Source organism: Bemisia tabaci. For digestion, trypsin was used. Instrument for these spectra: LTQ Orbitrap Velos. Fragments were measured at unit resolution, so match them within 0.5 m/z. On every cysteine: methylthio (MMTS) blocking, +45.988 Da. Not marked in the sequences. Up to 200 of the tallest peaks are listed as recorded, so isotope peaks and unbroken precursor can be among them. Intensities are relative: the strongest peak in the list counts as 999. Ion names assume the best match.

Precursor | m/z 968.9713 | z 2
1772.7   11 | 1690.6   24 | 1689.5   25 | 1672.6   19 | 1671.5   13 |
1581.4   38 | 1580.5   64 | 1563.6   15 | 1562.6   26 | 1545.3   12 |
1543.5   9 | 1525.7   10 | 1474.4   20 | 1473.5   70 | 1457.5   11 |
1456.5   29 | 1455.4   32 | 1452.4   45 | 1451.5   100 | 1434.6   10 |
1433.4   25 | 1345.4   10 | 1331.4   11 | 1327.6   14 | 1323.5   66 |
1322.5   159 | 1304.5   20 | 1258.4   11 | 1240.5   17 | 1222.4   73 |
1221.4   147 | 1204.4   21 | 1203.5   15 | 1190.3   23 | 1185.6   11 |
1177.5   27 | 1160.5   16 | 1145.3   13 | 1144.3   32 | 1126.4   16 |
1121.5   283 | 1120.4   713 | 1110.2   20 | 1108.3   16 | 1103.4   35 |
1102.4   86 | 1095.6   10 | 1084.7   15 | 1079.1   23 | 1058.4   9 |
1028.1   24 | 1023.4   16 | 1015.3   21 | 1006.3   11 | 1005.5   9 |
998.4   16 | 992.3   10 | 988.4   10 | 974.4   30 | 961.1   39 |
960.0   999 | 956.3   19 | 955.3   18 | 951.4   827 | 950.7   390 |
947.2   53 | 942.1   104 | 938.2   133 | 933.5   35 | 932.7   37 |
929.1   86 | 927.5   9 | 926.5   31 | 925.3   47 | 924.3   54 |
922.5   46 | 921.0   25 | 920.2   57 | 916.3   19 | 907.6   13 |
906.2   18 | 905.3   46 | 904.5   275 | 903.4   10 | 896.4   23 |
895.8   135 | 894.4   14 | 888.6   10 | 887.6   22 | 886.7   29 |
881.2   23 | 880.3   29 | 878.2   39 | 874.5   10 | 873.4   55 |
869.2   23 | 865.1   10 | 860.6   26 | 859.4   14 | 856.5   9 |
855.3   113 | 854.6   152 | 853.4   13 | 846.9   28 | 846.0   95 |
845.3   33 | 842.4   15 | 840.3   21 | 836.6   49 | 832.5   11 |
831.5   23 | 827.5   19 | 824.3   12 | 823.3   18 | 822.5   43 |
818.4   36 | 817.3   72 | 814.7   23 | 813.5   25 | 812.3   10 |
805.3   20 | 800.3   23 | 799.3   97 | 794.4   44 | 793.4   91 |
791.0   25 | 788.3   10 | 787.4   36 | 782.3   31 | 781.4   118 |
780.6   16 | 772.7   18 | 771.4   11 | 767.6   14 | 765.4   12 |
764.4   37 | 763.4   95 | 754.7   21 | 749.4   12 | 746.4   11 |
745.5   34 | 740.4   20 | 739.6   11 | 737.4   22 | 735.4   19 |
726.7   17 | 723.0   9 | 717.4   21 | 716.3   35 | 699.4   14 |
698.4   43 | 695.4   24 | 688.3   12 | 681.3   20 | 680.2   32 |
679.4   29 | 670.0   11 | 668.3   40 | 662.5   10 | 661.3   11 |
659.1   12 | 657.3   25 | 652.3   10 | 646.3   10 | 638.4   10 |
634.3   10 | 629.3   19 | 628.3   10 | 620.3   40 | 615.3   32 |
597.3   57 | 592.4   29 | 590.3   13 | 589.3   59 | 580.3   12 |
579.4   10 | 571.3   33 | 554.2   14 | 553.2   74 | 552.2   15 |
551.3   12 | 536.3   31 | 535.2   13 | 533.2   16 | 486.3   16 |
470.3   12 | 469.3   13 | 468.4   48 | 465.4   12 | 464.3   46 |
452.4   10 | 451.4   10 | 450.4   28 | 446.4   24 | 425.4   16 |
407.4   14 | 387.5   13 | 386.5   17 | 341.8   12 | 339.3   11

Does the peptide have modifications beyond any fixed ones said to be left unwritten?
No, none to report.

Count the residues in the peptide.
The peptide has 17 residues.

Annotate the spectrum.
[(716.3, "b6"), (717.4, "b6 M+1"), (793.4, "y7"), (794.4, "y7 M+1"), (799.3, "b7-H2O"), (817.3, "b7"), (818.4, "b7 M+1"), (846.0, "y15-H2O++"), (854.6, "y15++"), (904.5, "y16++"), (960.0, "p-H2O++"), (1015.3, "b9"), (1102.4, "y10-H2O"), (1120.4, "y10"), (1121.5, "y10 M+1"), (1144.3, "b10"), (1145.3, "b10 M+1"), (1204.4, "y11-NH3"), (1221.4, "y11"), (1222.4, "y11 M+1"), (1322.5, "y12"), (1323.5, "y12 M+1"), (1433.4, "y13-H2O"), (1434.6, "y13-H2O M+1"), (1451.5, "y13"), (1452.4, "y13 M+1"), (1455.4, "b13-H2O"), (1473.5, "b13"), (1474.4, "b13 M+1"), (1562.6, "y14-H2O"), (1563.6, "y14-H2O M+1"), (1580.5, "y14"), (1581.4, "y14 M+1")]

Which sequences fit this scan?
EVKEETTPTENSKSETK
Reliability: 99%

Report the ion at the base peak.
The ion p-H2O++ gives the peak at m/z 960.0; it corresponds to the whole peptide after loss of water.

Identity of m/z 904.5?
The signal at m/z 904.5 corresponds to y16++, namely the last 16 residues (VKEETTPTENSKSETK), charge 2+.

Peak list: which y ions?
y7, y10, y11, y12, y13, y14, y15 and y16.

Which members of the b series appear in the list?
b6, b7, b9, b10 and b13.